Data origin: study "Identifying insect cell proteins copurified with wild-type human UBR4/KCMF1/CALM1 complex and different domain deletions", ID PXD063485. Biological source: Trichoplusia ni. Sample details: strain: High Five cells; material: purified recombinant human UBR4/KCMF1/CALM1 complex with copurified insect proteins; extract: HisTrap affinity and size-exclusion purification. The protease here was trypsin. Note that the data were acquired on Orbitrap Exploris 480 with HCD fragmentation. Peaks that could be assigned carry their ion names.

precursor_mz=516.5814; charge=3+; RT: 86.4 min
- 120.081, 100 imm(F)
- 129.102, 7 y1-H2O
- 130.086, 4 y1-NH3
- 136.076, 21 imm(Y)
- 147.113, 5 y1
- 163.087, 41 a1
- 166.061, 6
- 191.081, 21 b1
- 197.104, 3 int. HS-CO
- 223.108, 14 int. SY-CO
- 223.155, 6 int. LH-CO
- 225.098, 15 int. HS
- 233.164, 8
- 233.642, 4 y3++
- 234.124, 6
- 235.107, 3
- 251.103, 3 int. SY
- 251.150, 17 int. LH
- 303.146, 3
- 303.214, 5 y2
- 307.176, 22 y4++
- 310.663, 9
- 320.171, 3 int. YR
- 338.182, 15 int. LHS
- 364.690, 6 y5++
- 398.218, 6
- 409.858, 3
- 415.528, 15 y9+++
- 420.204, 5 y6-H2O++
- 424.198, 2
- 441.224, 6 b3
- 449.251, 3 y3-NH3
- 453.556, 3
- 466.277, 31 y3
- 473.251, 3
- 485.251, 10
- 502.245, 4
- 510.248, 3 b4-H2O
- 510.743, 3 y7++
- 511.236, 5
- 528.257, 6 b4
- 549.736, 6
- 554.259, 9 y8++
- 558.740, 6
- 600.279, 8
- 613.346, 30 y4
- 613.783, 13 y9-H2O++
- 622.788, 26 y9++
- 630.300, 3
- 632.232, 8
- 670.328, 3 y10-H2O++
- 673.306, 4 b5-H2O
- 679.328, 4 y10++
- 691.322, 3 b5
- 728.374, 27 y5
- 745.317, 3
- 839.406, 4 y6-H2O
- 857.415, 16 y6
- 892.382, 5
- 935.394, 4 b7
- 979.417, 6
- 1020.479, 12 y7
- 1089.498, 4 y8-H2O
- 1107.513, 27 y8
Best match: [+43.0058]-FLHSYEDFYRK - probable, 90%
PTMs: carbamylation on the N-terminus
Error: +1.2 ppm
Matched intensity: 83%
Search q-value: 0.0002
Species: Trichoplusia ni
Observed mass: 1546.722 Da
Stretches of unproven order: none